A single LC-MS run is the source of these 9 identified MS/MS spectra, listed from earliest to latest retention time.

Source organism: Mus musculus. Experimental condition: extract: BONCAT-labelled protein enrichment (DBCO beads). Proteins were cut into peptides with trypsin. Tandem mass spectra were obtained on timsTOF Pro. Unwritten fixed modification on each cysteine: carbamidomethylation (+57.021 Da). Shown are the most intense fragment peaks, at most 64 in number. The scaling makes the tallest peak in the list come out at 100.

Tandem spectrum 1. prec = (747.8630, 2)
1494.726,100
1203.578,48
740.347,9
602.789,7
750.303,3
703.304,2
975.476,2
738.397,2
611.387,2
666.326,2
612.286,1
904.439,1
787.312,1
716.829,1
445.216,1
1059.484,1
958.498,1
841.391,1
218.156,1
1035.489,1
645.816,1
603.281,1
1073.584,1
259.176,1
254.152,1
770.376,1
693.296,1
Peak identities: p 1494.726, y11 1203.578, b6-NH3 703.304, y9 975.476, y12++ 666.326, y8 904.439
Possible sequences: {"YKPMAEAEDANKK": "90%"}
Modified residues: none
From protein: G-protein coupled receptor-associated sorting protein 1 (Gprasp1, Q5U4C1)
Neutral mass: 1493.711 Da
Order taken from the database: P3-M4, E6-K13

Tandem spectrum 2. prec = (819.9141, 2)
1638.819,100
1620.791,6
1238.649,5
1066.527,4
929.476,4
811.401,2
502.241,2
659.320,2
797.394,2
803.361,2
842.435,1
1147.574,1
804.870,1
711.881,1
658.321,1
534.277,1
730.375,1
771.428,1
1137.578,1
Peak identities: p 1638.819, y10 1066.527, y9 929.476, p-NH3++ 811.401, b5 502.241, b8 797.394, y8 842.435, y14++ 711.881, y6 658.321, y11 1137.578
Possible sequences: {"TDALTAHSAIHGTTSR": "90%"}
Modified residues: none
From protein: SUN domain-containing protein 1 (Sun1, Q9D666)
Neutral mass: 1637.814 Da
Order taken from the database: T1-D2, A3-T5, A9-I10, H11-R16

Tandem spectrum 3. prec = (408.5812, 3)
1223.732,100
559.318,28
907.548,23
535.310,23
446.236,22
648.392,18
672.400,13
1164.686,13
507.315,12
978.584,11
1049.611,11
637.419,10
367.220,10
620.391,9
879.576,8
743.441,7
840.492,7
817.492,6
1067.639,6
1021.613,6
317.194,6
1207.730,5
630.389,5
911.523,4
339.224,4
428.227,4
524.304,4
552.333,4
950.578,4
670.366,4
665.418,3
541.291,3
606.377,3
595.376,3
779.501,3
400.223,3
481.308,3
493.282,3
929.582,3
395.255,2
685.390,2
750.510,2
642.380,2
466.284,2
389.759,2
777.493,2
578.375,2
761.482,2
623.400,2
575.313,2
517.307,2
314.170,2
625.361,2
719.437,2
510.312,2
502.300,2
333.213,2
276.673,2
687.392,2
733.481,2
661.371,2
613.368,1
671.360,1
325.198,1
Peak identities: p 1223.732, y5 559.318, b8 907.548, b5-NH3 535.310, y4 446.236, b6-NH3 648.392, y6 672.400, b9 978.584, b10 1049.611, b3-NH3 367.220, y7 743.441, y8 840.492, y10 1067.639, y3 317.194, y9 911.523, y4-H2O 428.227, internal PALLE 524.304, b5 552.333, b6 665.418, b4 481.308, b7++ 389.759, b7-NH3 761.482, internal LEA 314.170, b6++ 333.213, b5++ 276.673, internal RAP 325.198
Possible sequences: {"RRAPALLEAAR": "99%"}
Modified residues: none
From protein: PiggyBac transposable element-derived protein 5 (Pgbd5, D3YZI9)
Neutral mass: 1222.722 Da
Order taken from the database: none

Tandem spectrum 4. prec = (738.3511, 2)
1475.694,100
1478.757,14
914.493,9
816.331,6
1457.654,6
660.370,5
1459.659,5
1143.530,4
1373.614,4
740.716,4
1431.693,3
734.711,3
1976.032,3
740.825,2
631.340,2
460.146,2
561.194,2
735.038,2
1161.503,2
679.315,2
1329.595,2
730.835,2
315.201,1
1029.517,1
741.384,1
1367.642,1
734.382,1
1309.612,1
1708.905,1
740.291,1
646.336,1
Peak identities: p 1475.694, b7 816.331, y6 660.370, y10-H2O 1143.530, b10 1161.503, b12 1329.595, y3 315.201
Possible sequences: {"RSAPCEDPFTPAK": "90%"}
Modified residues: only the fixed ones
From protein: Nuclear pore complex protein Nup153 (Nup153, E9Q3G8)
Neutral mass: 1474.688 Da
Order taken from the database: R1-D7, P8-T10, P11-A12

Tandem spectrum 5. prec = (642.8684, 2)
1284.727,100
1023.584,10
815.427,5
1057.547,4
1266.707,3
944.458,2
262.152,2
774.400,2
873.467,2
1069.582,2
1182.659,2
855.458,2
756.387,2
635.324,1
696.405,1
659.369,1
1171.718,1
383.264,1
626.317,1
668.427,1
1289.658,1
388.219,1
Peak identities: p 1284.727, b9 1023.584, y7 815.427, y2 262.152, b6 696.405
Possible sequences: {"LSLRPELVDSR": "90%"}
Modified residues: none
From protein: Solute carrier family 25 member 44 (Slc25a44, Q8BGF9)
Neutral mass: 1283.722 Da
Order taken from the database: L1-R4, P5-E6, L7-D9, S10-R11

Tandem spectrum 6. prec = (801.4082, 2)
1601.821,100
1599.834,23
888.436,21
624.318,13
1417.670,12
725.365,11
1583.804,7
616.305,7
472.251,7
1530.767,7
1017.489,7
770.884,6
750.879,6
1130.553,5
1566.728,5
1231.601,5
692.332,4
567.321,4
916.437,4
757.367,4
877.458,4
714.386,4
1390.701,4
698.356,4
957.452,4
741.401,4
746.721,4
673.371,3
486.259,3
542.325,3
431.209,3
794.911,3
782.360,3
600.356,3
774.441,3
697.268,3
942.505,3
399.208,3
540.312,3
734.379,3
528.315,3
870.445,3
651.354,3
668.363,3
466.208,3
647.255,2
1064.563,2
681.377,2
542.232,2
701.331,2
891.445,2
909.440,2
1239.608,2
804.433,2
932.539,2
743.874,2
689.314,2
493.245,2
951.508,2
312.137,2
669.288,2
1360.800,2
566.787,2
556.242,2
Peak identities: y7 888.436, y5 624.318, y11 1417.670, y6 725.365, y10++ 616.305, b4 472.251, y12 1530.767, y9 1130.553, y10 1231.601, b5-H2O 567.321, y12-NH3++ 757.367, b6 714.386, y3 399.208
Possible sequences: {"ALWTLEYTPQHSR": "99%"}
Modified residues: none
From protein: ubiquitinyl hydrolase 1 (Usp31, E9Q6Y8)
Neutral mass: 1600.802 Da
Order taken from the database: L5-E6, P9-Q10, H11-R13

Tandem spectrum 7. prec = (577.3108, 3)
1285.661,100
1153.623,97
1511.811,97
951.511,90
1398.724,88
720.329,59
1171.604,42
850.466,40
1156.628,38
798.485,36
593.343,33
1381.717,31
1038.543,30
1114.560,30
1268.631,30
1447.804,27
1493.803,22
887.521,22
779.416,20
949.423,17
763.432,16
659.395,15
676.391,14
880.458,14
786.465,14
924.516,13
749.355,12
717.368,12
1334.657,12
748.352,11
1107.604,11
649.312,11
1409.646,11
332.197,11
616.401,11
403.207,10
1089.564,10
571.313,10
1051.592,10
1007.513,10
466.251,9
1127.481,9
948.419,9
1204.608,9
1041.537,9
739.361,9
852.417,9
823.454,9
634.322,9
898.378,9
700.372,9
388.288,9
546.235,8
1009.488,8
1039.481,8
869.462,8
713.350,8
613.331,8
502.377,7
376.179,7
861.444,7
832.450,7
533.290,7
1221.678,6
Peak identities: y11 1285.661, y13 1511.811, y8 951.511, y12 1398.724, y10 1171.604, y7 850.466, y12-NH3 1381.717, y9 1114.560, y11-NH3 1268.631, y13-CH4SO 1447.804, y13-H2O 1493.803, y8-CH4SO 887.521, b7 779.416, y6 763.432, b8 880.458, y7-CH4SO 786.465, y10-CH4SO 1107.604, b3 332.197, y5 616.401, p-H2O+++ 571.313, y11-H2O++ 634.322, y3 388.288, y7-H2O 832.450
Possible sequences: {"AFLINGYTSM[+15.9949]DLLKK": "99%"}
Modified residues: oxidation on M10
From protein: Ankyrin repeat and sterile alpha motif domain-containing protein 1B (Anks1b, Q8BIZ1)
Neutral mass: 1728.911 Da
Order taken from the database: A1-F2, D11-L12, L13-K15

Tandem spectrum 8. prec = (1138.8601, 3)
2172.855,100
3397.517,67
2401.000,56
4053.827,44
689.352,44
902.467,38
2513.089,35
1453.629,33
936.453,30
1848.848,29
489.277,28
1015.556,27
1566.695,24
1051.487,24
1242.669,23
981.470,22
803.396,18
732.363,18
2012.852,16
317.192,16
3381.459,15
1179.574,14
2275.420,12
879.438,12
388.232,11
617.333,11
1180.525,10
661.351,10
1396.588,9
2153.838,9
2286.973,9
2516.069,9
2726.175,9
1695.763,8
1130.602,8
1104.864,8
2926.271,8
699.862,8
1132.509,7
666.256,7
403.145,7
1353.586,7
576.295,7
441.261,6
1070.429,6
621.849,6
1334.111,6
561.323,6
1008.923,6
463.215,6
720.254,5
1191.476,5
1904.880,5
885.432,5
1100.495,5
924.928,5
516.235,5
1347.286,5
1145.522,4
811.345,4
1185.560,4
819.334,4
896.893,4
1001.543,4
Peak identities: y21 2172.855, b6 689.352, b8 902.467, y24 2513.089, y15 1453.629, y10 936.453, b16 1848.848, y5 489.277, b9 1015.556, y16 1566.695, y11 1051.487, b11 1242.669, b7 803.396, y8 732.363, y20 2012.852, y3 317.192, y9 879.438, y4 388.232, y7 617.333, y12 1180.525, y14 1396.588, y26 2726.175, y17 1695.763, b27 2926.271, internal GSEE 403.145, y23-H2O++ 1191.476, b8-NH3 885.432, y18-H2O++ 896.893
Possible sequences: {"VTEM[+15.9949]LVNVLNICSDDELGSEEDGFDGATAAAR": "90%"}
Modified residues: oxidation on M4
From protein: Protein phosphatase 3 catalytic subunit alpha (Ppp3ca, P63328)
Neutral mass: 3413.558 Da
Order taken from the database: V1-V6, N10-I11, S13-D15, S19-E20, G26-A27, A30-R32

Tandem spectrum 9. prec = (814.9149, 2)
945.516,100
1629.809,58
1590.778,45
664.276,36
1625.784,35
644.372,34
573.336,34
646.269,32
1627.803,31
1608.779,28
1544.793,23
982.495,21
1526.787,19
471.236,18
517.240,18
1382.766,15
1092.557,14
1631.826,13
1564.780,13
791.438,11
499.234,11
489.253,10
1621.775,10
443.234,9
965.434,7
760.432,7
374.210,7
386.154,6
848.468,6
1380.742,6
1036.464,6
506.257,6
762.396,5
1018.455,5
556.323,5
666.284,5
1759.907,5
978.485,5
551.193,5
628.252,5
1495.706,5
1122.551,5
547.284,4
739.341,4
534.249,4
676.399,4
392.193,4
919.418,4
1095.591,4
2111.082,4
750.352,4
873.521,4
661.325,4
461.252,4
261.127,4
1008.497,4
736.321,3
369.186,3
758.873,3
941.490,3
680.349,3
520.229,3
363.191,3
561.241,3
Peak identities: y8 982.495, b3 374.210, b4 534.249, y9 1095.591, b2 261.127
Possible sequences: {"LM[+15.9949]LCLPVLEM[+15.9949]YSK": "90%"}
Modified residues: oxidation on M2 and oxidation on M10
From protein: Exocyst complex component 6B (Exoc6b, A6H5Z3)
Neutral mass: 1627.815 Da
Order taken from the database: L1-M2, P6-K13